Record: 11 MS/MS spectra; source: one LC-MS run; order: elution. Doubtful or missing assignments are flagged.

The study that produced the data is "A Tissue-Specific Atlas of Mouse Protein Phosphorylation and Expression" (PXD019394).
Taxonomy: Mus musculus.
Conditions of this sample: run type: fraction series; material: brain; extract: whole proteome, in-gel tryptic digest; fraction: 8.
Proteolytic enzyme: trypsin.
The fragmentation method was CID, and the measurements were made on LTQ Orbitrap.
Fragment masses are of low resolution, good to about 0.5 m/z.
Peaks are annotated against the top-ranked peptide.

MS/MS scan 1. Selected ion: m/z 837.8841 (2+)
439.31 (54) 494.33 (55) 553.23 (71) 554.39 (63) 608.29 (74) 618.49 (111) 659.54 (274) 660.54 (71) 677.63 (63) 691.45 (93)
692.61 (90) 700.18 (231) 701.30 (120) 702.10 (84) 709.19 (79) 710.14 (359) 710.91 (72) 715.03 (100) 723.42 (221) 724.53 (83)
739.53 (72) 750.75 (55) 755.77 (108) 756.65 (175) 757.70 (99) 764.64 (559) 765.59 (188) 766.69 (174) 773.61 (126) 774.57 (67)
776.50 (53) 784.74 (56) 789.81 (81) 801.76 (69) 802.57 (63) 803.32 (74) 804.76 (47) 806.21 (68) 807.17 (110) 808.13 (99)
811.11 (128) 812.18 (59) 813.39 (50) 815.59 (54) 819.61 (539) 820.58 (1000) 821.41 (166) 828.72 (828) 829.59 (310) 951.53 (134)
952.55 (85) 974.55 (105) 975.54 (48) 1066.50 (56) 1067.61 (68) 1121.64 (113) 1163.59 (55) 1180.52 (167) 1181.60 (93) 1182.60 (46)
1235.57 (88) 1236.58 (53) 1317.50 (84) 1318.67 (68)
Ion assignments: 439.31 y3, 553.23 y4, 951.53 y7, 1066.50 y8, 1180.52 y9, 1317.50 y10, 659.54 y10^2, 710.14 y11^2, 494.33 b5, 608.29 b6, 723.42 b7, 974.55 b9, 1121.64 b10, 1235.57 b11, 618.49 b11^2, 764.64 b13^2, 1163.59 y9-NH3, 828.72 precursor-H2O^2, 724.53 b7 iso1, 952.55 y7 iso1, 975.54 b9 iso1, 1181.60 y9 iso1, 1236.58 b11 iso1, 1318.67 y10 iso1
Likeliest peptide: AALTHNDNHFNYEK at M+1
Conf.: probable
Alternatives: AALTHNDNHFN[Deamidated]YEK (outside chance)
Calculated monoisotopic mass: 1672.7594 Da; Source protein: Beta-chimaerin (Chn2, Q80XD1); Protein positions: 64-77; Residues whose order the peaks leave open: A1-L3, N8-H9, Y12-E13

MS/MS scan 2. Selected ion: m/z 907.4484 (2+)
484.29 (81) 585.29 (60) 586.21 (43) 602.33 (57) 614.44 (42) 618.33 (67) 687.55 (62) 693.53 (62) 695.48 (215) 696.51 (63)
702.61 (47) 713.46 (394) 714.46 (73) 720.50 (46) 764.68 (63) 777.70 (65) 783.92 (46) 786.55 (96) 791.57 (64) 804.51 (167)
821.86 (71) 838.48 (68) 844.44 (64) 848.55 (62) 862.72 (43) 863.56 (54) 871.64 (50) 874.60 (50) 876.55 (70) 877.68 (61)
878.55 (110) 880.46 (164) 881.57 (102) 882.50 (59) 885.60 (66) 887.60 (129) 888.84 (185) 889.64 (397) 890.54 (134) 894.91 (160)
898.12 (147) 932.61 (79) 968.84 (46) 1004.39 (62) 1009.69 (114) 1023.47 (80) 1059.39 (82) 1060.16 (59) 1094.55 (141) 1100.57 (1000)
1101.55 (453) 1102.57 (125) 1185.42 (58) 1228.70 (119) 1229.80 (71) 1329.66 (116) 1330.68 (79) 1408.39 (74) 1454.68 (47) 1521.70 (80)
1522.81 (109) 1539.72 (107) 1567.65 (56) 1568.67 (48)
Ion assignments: 618.33 y6, 804.51 y8, 1101.55 y11, 484.29 b5, 585.29 b6, 713.46 b7, 881.57 b9, 695.48 b7-H2O, 863.56 b9-H2O, 714.46 b7 iso1, 882.50 b9 iso1, 1102.57 y11 iso1
Likeliest peptide: AVAIETQPAQ[Deamidated]GESDAVAR
Conf.: uncertain
Alternatives: AVAIETQPAQGESDAVAR at M+1 (outside chance)
Source protein: Microtubule-associated protein 6 (Map6, Q7TSJ2); Protein positions: 60-77

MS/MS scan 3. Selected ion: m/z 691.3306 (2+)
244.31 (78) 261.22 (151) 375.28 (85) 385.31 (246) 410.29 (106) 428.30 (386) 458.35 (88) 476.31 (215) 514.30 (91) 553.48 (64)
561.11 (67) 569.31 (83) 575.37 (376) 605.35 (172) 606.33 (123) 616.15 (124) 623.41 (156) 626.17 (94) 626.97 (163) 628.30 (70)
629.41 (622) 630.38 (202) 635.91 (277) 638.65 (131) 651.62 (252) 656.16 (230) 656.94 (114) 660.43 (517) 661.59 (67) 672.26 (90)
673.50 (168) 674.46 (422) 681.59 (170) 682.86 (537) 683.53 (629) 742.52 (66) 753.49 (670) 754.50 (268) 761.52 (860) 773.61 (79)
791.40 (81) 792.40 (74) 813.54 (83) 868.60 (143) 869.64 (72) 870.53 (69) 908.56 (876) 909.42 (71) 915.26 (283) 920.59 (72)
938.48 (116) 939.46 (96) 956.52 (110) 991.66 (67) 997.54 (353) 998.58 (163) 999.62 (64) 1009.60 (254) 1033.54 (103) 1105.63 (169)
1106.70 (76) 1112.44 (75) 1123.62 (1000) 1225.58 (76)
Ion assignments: 569.31 y4, 753.49 y6, 868.60 y7, 997.54 y8, 1112.44 y9, 1225.58 y10, 385.31 b3, 514.30 b4, 629.41 b5, 742.52 b6, 813.54 b7, 1033.54 b9, 623.41 y5-NH3, 630.38 b5 iso1, 754.50 y6 iso1, 869.64 y7 iso1, 998.58 y8 iso1
Likeliest peptide: RLDEDLAGYC[Propionamide]R
Conf.: favoured
Alternatives: none

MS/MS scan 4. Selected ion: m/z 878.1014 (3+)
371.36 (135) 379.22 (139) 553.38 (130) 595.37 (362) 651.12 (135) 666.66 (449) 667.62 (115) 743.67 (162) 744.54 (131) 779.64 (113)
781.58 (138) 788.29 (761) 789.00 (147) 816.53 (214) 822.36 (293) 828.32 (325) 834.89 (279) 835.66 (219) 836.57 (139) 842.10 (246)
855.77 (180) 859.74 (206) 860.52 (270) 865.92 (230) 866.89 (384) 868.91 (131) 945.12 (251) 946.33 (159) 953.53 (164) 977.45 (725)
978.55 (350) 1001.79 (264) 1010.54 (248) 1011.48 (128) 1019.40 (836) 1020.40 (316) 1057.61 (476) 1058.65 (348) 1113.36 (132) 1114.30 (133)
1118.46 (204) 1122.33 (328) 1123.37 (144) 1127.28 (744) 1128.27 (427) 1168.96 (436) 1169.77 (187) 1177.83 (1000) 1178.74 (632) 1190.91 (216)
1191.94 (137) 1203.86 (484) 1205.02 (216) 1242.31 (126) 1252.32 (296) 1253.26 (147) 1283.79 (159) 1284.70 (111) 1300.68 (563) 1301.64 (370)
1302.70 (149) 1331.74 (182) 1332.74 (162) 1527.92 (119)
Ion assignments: 379.22 y3, 595.37 y5, 781.58 y7, 977.45 y9, 553.38 y10^2, 1331.74 y12, 666.66 y12^2, 788.29 y14^2, 1001.79 y18^2, 1122.33 y20^2, 1203.86 y21^2, 1057.61 b9, 1527.92 b13, 828.32 b14^2, 1019.40 b18^2, 1127.28 b20^2, 1177.83 b21^2, 1242.31 b22^2, 371.36 b3-H2O, 1010.54 b18-H2O^2, 978.55 y9 iso1, 1332.74 y12 iso1
Likeliest peptide: KPYQLIAQDN[Deamidated]EPEKPVADSETKM
Conf.: favoured
Alternatives: KPYQ[Deamidated]LIAQDNEPEKPVADSETKM (outside chance)
Source protein: Excitatory amino acid transporter 1 (Slc1a3, P56564); Protein positions: 521-543

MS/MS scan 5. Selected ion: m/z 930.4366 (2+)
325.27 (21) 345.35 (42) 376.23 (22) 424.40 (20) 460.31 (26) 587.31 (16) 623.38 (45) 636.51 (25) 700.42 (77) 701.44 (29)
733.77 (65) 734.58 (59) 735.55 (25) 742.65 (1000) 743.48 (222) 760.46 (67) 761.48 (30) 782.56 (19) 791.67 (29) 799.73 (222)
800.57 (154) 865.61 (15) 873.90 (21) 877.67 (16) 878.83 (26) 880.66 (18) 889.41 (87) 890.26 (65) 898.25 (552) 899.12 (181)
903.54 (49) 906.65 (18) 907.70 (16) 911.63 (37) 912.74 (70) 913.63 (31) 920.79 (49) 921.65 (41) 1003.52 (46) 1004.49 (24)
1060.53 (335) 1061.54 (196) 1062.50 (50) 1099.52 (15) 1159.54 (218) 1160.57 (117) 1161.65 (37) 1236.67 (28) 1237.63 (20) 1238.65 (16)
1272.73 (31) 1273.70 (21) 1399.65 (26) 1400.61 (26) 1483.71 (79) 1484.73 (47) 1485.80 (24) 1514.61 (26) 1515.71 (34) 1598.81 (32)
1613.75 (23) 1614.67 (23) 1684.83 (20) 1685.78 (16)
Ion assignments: 345.35 y3, 460.31 y4, 623.38 y5, 760.46 y6, 889.41 y7, 1003.52 y8, 1060.53 y9, 1159.54 y10, 1272.73 y11, 1483.71 y13, 742.65 y13^2, 1598.81 y14, 799.73 y14^2, 376.23 b3, 587.31 b5, 700.42 b6, 1099.52 b10, 1236.67 b11, 1399.65 b12, 1514.61 b13, 1613.75 b14, 1684.83 b15, 701.44 b6 iso1, 761.48 y6 iso1, 1004.49 y8 iso1, 1061.54 y9 iso1, 1160.57 y10 iso1, 1237.63 b11 iso1, 1273.70 y11 iso1, 1400.61 b12 iso1, 1484.73 y13 iso1, 1614.67 b14 iso1, 1685.78 b15 iso1
Likeliest peptide: IM[Oxidation]DPNIVGNEHYDVAR at M+1
Conf.: uncertain
Alternatives: IM[Oxidation]DPNIVGN[Deamidated]EHYDVAR (outside chance)
Source protein: ATP synthase F(1) complex catalytic subunit beta, mitochondrial (Atp5f1b, P56480); Protein positions: 407-422

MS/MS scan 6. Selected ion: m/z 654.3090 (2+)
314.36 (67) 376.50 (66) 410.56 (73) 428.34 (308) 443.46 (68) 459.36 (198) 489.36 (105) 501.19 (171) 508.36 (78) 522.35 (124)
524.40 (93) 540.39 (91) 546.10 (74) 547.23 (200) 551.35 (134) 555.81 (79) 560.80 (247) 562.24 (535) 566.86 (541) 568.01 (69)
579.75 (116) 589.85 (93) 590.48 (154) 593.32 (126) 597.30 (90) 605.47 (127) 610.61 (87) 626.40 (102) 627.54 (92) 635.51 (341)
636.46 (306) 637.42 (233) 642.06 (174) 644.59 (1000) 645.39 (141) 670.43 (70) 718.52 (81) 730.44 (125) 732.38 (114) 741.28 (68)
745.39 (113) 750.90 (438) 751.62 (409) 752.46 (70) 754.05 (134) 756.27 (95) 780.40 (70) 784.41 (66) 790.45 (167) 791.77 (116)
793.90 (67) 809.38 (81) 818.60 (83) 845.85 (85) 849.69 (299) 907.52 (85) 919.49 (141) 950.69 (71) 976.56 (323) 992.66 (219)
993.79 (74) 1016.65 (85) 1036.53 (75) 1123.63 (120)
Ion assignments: 459.36 y4, 590.48 y5, 790.45 y7, 919.49 y8, 976.56 y9, 1123.63 y10, 562.24 y10^2, 605.47 b6, 718.52 b7, 849.69 b8, 950.69 b9, 314.36 b3-H2O
Likeliest peptide: LAFGESLMTHAM
Conf.: secure
Alternatives: none
Calculated monoisotopic mass: 1306.6050 Da; Source protein: Bleomycin hydrolase (Blmh, Q8R016); Protein positions: 363-374; Residues whose order the peaks leave open: L1-A2, H10-M12

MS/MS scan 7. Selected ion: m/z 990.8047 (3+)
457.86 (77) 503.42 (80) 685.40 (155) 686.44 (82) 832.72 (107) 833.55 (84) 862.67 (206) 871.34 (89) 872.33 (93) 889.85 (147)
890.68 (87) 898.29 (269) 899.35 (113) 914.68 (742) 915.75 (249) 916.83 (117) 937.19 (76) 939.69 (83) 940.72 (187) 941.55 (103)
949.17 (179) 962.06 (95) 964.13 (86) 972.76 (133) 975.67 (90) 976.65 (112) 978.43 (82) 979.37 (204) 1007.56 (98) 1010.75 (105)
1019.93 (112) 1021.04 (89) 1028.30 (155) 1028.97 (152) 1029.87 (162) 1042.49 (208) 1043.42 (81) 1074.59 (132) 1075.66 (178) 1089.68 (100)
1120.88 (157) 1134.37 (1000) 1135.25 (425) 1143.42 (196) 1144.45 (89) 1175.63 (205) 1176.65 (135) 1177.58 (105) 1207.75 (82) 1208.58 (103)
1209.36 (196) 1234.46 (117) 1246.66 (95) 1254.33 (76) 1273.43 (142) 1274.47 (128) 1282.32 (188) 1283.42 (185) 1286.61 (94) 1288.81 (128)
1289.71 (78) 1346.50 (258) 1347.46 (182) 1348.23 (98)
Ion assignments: 503.42 y5, 914.68 y9, 457.86 y9^2, 1074.59 y10, 1175.63 y11, 1288.81 y12, 1282.32 y22^2, 949.17 b15^2, 1028.97 b16^2, 1234.46 b20^2, 871.34 b6-NH3, 1254.33 b21-H2O^2, 898.29 b14^2 or y23^3, 1208.58 y21^2 or a9, 915.75 y9 iso1, 1176.65 y11 iso1, 1289.71 y12 iso1
Likeliest peptide: N[Deamidated]YEFM[Oxidation]WNPHLGYILTC[Carbamidomethyl]PSNLGTGLR
Conf.: favoured
Alternatives: NYEFM[Oxidation]WN[Deamidated]PHLGYILTC[Carbamidomethyl]PSNLGTGLR (outside chance); NYEFM[Oxidation]WNPHLGYILTC[Carbamidomethyl]PSNLGTGLR at M+1 (outside chance)
Source protein: Creatine kinase B-type (Ckb, Q04447); Protein positions: 268-292

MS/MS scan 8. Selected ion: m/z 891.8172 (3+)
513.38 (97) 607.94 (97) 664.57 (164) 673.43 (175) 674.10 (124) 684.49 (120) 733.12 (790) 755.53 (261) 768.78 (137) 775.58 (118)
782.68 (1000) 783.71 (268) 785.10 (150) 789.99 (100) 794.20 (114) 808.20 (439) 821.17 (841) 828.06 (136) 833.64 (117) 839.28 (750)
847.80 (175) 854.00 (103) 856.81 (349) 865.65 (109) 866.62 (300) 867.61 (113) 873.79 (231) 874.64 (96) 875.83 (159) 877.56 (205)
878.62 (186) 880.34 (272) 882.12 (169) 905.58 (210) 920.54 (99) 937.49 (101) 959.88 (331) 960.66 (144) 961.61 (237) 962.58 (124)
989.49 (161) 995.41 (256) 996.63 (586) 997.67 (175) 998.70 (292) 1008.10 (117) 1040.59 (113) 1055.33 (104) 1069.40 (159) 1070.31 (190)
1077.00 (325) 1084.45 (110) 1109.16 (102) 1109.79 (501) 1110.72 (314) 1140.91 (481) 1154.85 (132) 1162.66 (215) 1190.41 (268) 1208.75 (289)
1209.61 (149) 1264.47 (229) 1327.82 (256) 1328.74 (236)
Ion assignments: 684.49 y5, 755.53 y6, 996.63 y8, 1109.79 y9, 1208.75 y10, 673.43 y11^2, 808.20 y14^2, 856.81 y15^2, 989.49 y18^2, 1069.40 y19^2, 821.17 y21^3, 833.64 b6, 961.61 b8, 607.94 b11^2, 1327.82 b12, 664.57 b12^2, 733.12 b13^2, 782.68 b14^2, 839.28 b15^2, 959.88 b17^2, 995.41 b18^2, 1077.00 b19^2, 1140.91 b20^2, 1190.41 b21^2, 1040.59 b9-H2O, 962.58 b8 iso1, 997.67 y8 iso1, 1110.72 y9 iso1, 1209.61 y10 iso1, 1328.74 b12 iso1
Likeliest peptide: LVHWC[Carbamidomethyl]HGAPGVIHVLLQAYQVFK at M+1
Conf.: probable
Alternatives: LVHWC[Carbamidomethyl]HGAPGVIHVLLQ[Deamidated]AYQVFK (outside chance)
Calculated monoisotopic mass: 2671.4210 Da; Source protein: LanC-like protein 2 (Lancl2, Q9JJK2); Protein positions: 317-339; Residues whose order the peaks leave open: L1-V2, H3-W4, G7-A8, G10-V11, L16-Q17, F22-K23

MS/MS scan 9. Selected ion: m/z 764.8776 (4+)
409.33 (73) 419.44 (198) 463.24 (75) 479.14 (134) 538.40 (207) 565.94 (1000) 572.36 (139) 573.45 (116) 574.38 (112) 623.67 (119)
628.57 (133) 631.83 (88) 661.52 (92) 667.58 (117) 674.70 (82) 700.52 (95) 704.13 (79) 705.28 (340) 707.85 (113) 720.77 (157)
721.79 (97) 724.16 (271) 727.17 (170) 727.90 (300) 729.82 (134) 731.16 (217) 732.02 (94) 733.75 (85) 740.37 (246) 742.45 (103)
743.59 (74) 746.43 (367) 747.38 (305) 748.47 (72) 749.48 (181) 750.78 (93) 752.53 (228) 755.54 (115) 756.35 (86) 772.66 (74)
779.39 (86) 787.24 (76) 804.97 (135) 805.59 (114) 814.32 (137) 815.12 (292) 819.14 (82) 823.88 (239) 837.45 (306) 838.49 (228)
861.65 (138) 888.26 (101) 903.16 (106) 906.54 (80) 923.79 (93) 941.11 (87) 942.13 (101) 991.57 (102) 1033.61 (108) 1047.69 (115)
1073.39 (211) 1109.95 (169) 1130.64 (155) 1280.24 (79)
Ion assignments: 740.37 y6, 837.45 y7, 419.44 y7^2, 1033.61 y9, 1130.64 y10, 565.94 y10^2, 705.28 y12^2, 804.97 y14^2, 861.65 y15^2, 991.57 y17^2, 1073.39 b10, 724.16 b13^2, 823.88 b15^2, 1109.95 b20^2, 815.12 b15-H2O^2, 1280.24 b23-H2O^2
Likeliest peptide: LFAPAQSQDDPYLSIYDPPVPDFTVMK at M+2
Conf.: probable
Alternatives: none
Calculated monoisotopic mass: 3053.4732 Da; Source protein: Mannose-6-phosphate isomerase (Mpi, Q924M7); Protein positions: 323-349; Residues whose order the peaks leave open: L1-D10, P11-Y12, S14-I15, Y16-D17, P19-V20, D22-K27

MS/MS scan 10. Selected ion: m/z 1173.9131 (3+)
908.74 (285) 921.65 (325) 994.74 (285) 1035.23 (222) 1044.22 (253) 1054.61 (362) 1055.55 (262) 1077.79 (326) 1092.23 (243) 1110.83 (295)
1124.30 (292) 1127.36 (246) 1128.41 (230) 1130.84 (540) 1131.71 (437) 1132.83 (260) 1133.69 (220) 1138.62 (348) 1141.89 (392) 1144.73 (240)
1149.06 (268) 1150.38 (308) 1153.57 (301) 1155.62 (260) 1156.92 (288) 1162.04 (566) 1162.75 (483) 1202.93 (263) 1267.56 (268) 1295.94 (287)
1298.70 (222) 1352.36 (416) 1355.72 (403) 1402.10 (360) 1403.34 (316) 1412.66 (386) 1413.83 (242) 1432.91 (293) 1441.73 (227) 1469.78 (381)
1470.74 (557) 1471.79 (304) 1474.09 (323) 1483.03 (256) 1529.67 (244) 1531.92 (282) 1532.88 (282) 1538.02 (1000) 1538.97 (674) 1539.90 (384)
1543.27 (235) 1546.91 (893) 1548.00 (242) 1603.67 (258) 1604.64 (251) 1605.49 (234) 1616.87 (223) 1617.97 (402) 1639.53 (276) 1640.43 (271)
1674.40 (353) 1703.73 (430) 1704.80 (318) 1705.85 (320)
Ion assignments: 1298.70 y12, 1355.72 y13, 1412.66 y14, 1469.78 y15, 1616.87 y16, 1703.73 y17, 994.74 y19^2, 1044.22 y20^2, 1202.93 y23^2, 1402.10 y27^2, 1603.67 y30^2, 1639.53 y31^2, 1432.91 b13, 1531.92 b14, 908.74 b16^2, 1162.04 b22^2, 1155.62 b11-NH3, 1413.83 y14 iso1, 1532.88 b14 iso1, 1704.80 y17 iso1
Likeliest peptide: KLADQC[Carbamidomethyl]TGLQGFLVFHSFGGGTGSGFTSLLMER at M+1
Conf.: favoured
Alternatives: KLADQC[Carbamidomethyl]TGLQ[Deamidated]GFLVFHSFGGGTGSGFTSLLMER (outside chance); KLADQ[Deamidated]C[Carbamidomethyl]TGLQGFLVFHSFGGGTGSGFTSLLMER (outside chance)

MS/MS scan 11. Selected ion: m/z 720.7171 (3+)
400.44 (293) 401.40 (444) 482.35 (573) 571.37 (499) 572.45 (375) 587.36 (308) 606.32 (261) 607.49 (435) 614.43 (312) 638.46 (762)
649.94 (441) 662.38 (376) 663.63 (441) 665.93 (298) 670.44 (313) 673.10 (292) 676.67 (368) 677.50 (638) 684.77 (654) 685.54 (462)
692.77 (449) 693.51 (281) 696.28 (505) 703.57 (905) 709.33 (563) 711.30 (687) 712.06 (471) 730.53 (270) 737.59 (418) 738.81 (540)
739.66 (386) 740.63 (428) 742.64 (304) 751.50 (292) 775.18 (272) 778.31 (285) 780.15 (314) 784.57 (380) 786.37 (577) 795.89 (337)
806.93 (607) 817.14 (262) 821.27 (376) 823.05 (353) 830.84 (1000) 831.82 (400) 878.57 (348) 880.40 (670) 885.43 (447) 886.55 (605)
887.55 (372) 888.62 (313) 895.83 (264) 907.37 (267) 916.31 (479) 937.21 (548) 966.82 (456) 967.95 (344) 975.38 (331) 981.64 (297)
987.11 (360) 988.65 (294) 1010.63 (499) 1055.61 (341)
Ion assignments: 571.37 y5, 684.77 y6, 730.53 y14^2, 916.31 y18^2, 966.82 y19^2, 587.36 b6, 886.55 b9, 937.21 b19^2, 907.37 y18-H2O^2, 401.40 y3 or b4, 880.40 b18^2 or y17^2, 887.55 b9 iso1
Likeliest peptide: DLTAVSNNAGVDN[Deamidated]FGLGLLLR
Conf.: uncertain
Alternatives: DLTAVSNN[Deamidated]AGVDNFGLGLLLR (outside chance); DLTAVSN[Deamidated]NAGVDNFGLGLLLR (outside chance)
Source protein: Succinyl-CoA:3-ketoacid coenzyme A transferase 1, mitochondrial (Oxct1, Q9D0K2); Protein positions: 84-104